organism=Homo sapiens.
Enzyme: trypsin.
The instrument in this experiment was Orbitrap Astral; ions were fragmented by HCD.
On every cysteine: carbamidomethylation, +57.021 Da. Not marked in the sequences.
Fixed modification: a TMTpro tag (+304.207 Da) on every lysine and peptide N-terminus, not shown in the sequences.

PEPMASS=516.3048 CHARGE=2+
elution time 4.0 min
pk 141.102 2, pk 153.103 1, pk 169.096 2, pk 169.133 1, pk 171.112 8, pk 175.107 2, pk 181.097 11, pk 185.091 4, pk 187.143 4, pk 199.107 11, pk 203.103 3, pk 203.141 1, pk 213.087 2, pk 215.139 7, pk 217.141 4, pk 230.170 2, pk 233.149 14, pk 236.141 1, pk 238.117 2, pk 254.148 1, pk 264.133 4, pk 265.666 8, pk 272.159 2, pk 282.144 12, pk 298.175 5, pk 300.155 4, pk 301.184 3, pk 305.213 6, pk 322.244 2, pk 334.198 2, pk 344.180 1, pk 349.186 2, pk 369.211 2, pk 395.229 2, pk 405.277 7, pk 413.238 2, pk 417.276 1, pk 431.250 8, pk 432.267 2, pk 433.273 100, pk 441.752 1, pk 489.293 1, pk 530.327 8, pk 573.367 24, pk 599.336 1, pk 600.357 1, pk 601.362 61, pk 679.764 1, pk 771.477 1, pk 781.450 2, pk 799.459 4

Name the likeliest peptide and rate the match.
1. QPAPTTI - strong

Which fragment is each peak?
233.15 [y2]; 334.20 [y3]; 431.25 [y4]; 599.34 [y6]; 433.27 [b1]; 530.33 [b2]; 601.36 [b3]; 799.46 [b5]; 215.14 [y2-H2O]; 413.24 [y4-H2O]; 781.45 [b5-H2O]; 405.28 [a1]; 573.37 [a3]; 141.10 [int. PA-CO]; 169.10 [int. PA]; 171.11 [int. PT-CO]; 175.11 [int. TT-CO]; 181.10 [int. PT-H2O]; 185.09 [int. TT-H2O]; 199.11 [int. PT]; 203.10 [int. TT]; 282.14 [int. PTT-H2O]; 300.16 [int. PTT]; 305.21 [cleaved tag]